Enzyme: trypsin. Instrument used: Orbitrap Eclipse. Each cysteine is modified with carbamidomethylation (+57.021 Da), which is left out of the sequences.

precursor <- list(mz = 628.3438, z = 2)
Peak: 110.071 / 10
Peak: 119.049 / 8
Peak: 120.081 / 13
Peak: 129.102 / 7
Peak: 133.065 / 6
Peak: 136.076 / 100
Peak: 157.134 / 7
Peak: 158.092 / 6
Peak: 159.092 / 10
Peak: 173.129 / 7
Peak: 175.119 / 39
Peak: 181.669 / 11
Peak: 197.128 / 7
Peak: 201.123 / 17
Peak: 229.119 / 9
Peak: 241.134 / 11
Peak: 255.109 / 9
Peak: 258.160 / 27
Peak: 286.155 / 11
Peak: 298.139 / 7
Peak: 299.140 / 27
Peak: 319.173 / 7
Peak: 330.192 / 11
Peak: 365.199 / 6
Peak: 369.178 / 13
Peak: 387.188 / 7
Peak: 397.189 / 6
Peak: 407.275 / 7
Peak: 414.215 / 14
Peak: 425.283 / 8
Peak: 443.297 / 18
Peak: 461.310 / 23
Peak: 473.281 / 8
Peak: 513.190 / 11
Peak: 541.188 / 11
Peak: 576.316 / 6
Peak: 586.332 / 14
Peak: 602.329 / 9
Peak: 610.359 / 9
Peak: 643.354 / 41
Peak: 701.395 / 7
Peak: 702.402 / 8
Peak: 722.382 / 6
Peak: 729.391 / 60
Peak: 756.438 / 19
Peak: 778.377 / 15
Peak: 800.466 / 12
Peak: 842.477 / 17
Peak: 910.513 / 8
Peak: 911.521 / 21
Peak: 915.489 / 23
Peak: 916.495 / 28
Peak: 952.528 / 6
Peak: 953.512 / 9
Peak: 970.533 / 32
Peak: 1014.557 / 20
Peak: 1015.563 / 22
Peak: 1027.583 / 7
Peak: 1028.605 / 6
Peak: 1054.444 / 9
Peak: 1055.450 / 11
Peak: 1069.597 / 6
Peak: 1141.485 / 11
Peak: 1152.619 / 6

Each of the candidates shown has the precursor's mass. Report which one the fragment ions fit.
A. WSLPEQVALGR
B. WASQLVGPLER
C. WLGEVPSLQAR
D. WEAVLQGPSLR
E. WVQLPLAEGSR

Answer: E

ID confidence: secure, 99%
Peak assignments:
175.119,y1
319.173,y3
729.391,y7
365.199,y7^2
842.477,y8
970.533,y9
1069.597,y10
286.155,b2
414.215,b3
158.092,y1-NH3
952.528,y9-H2O
953.512,y9-NH3
397.189,b3-NH3
258.160,a2
159.092,imm. W
Likely also present: YYGGCEHVDVVENLAR [z=3] - y4 473.281, y5 602.329, y6 701.395, y7 800.466, y8 915.489, y9 1014.557